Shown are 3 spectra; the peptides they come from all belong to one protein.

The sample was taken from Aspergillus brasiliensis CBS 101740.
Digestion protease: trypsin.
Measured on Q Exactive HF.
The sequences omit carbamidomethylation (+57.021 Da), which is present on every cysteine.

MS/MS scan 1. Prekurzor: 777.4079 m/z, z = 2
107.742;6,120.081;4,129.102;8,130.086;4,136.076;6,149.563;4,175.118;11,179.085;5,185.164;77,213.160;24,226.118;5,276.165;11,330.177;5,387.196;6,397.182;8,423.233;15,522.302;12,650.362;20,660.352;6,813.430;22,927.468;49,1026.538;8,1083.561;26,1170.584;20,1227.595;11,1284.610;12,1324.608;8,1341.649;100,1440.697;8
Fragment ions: 120.081 F immonium | 136.076 Y immonium | 175.118 y1 | 185.164 a2 | 213.160 b2 | 276.165 y2 | 423.233 y3 | 522.302 y4 | 650.362 y5 | 813.430 y6 | 927.468 y7 | 1026.538 y8 | 1083.561 y9 | 1170.584 y10 | 1227.595 y11 | 1284.610 y12 | 1324.608 y13-NH3 | 1341.649 y13 | 1440.697 y14
Ranked matches: {"IVGGGSGVNYQVFTR": 0.99}

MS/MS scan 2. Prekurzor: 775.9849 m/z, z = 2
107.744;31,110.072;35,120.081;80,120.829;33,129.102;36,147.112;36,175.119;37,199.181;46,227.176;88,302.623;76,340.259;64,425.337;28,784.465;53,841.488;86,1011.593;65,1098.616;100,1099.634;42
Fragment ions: 175.119 y1 | 199.181 a2 | 227.176 b2 | 340.259 b3 | 784.465 y7 | 841.488 y8 | 1011.593 y10 | 1098.616 y11
Ranked matches: {"ILLLSGIGPAAELKR": 0.99}

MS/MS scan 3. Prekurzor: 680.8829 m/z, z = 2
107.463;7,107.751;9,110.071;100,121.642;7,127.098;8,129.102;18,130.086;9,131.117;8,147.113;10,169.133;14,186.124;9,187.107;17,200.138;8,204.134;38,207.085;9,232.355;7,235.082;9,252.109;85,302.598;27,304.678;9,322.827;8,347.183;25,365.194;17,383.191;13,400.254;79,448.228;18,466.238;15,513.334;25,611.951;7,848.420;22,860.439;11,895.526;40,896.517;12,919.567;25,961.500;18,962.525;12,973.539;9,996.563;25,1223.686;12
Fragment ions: 110.071 H immonium | 129.102 y1-H2O | 130.086 y1-NH3 | 147.113 y1 | 186.124 y2-H2O | 187.107 y2-NH3 | 204.134 y2 | 235.082 b2-NH3 | 252.109 b2 | 347.183 b3-H2O | 365.194 b3 | 383.191 internal PVAD | 400.254 y4 | 448.228 b4-H2O | 466.238 b4 | 513.334 y5 | 848.420 b8 | 895.526 y9 | 961.500 b9 | 996.563 y10 | 1223.686 y12
Ranked matches: {"HNITPVADLPVGK": 0.99}

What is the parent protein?
Glucose-methanol-choline oxidoreductase N-terminal domain-containing protein (ASPBRDRAFT_134278, A0A1L9U9G4).

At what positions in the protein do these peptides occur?
IVGGGSGVNYQVFTR (88-102), ILLLSGIGPAAELKR (280-294), HNITPVADLPVGK (295-307).

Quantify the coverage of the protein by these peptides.
The peptides include 43 of the 560 residues of the protein (8%).